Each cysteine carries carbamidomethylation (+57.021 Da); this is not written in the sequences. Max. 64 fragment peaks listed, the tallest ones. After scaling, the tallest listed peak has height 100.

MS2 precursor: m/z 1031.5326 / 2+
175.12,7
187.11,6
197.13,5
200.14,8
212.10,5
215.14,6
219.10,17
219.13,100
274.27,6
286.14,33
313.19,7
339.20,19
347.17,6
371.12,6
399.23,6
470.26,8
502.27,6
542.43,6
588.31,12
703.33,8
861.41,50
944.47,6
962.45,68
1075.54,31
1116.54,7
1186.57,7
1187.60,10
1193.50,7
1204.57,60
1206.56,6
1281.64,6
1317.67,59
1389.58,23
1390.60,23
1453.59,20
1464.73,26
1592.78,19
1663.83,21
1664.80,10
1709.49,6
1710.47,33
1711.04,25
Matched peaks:
m/z 175.12: y1
m/z 588.31: y5
m/z 703.33: y6
m/z 861.41: y8
m/z 962.45: y9
m/z 1075.54: y10
m/z 1204.57: y11
m/z 1317.67: y12
m/z 1464.73: y13
m/z 1592.78: y14
m/z 1663.83: y15
m/z 286.14: b3
m/z 399.23: b4
m/z 470.26: b5
m/z 1186.57: y11-H2O
m/z 197.13: int IT-H2O
m/z 215.14: int IT
m/z 313.19: int IAQ
m/z 347.17: int AQF
Peptide call: GDLIAQFIEITGTDENVAR
Certainty: probable, 90%
Modified residues: none
Calculated mass: 2061.0378 Da
Precursor error: +6.2 ppm
Matched intensity: 55%
Cleavages seen: 12 of 18
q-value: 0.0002
Source protein: GH01724p (p47, Q7K3Z3)
Organism: Drosophila melanogaster

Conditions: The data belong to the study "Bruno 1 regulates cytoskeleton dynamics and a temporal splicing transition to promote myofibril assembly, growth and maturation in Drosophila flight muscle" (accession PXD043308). In terms of species, the sample is from Drosophila melanogaster. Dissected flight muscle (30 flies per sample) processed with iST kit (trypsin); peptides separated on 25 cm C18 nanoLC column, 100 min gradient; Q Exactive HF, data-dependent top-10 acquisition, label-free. Sample details: material: flight muscle. Proteolysis was carried out with trypsin. Recorded with HCD fragmentation (instrument: Q Exactive HF).